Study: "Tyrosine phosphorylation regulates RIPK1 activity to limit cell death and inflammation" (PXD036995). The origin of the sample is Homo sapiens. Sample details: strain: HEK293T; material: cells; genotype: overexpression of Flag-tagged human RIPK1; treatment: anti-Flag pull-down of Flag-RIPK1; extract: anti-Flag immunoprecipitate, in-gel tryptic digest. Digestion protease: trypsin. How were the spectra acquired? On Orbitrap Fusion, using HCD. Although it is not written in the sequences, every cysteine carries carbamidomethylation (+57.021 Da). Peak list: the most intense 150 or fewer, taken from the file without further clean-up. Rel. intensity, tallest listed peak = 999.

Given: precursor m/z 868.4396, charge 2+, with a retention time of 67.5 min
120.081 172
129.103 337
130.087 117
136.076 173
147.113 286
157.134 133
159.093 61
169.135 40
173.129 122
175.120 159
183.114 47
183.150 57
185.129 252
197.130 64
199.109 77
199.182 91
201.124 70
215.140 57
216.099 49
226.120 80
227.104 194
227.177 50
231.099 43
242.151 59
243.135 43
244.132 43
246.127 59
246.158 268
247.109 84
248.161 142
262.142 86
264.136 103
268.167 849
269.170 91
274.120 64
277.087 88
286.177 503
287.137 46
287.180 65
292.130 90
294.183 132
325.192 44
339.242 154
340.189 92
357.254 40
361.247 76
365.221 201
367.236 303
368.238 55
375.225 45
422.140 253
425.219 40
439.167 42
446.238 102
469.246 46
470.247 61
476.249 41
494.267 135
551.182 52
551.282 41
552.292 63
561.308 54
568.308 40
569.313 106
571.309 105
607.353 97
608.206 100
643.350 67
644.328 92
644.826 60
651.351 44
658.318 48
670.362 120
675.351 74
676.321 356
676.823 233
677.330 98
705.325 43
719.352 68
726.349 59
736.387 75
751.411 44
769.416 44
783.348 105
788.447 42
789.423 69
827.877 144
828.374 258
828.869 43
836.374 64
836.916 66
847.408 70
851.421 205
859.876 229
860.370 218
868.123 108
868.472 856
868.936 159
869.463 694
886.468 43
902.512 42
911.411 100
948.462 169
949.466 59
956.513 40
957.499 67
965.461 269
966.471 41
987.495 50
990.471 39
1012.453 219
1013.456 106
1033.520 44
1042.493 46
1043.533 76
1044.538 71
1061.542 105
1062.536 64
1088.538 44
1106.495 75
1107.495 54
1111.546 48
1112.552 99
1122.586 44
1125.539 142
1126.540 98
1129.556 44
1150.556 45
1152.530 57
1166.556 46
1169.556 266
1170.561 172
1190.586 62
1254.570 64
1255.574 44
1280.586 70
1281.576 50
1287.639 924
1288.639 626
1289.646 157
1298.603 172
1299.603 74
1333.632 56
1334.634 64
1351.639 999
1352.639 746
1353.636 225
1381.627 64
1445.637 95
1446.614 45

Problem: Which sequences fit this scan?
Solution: ALTVPELTQQM(ox)FDAR
Reliability: 99%

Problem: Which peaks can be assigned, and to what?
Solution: 120.081 -> immonium F, 157.134 -> a2, 175.120 -> y1, 185.129 -> b2, 246.158 -> y2, 268.167 -> b3-H2O, 269.170 -> b3-H2O iso1, 286.177 -> b3, 287.180 -> b3 iso1, 340.189 -> PEL internal, 367.236 -> b4-H2O, 368.238 -> b4-H2O iso1, 676.321 -> y11++, 676.823 -> y11++ iso1, 677.330 -> y11++ iso2, 719.352 -> y6-CH4SO, 783.348 -> y6, 847.408 -> y7-CH4SO, 911.411 -> y7, 948.462 -> y8-CH4SO, 949.466 -> y8-CH4SO iso1, 1012.453 -> y8, 1013.456 -> y8 iso1, 1061.542 -> y9-CH4SO, 1062.536 -> y9-CH4SO iso1, 1125.539 -> y9, 1126.540 -> y9 iso1, 1190.586 -> y10-CH4SO, 1287.639 -> y11-CH4SO, 1288.639 -> y11-CH4SO iso1, 1289.646 -> y11-CH4SO iso2, 1333.632 -> y11-H2O, 1334.634 -> y11-H2O iso1, 1351.639 -> y11, 1352.639 -> y11 iso1, 1353.636 -> y11 iso2
Probable co-eluting peptide: QYM(ox)EGFNDELEAFK (2+), giving 147.113 -> y1, 292.130 -> b2, 294.183 -> y2, 365.221 -> y3, 439.167 -> b3, 736.387 -> y6, 851.421 -> y7, 965.461 -> y8, 1169.556 -> y10, 1298.603 -> y11, 1445.637 -> y12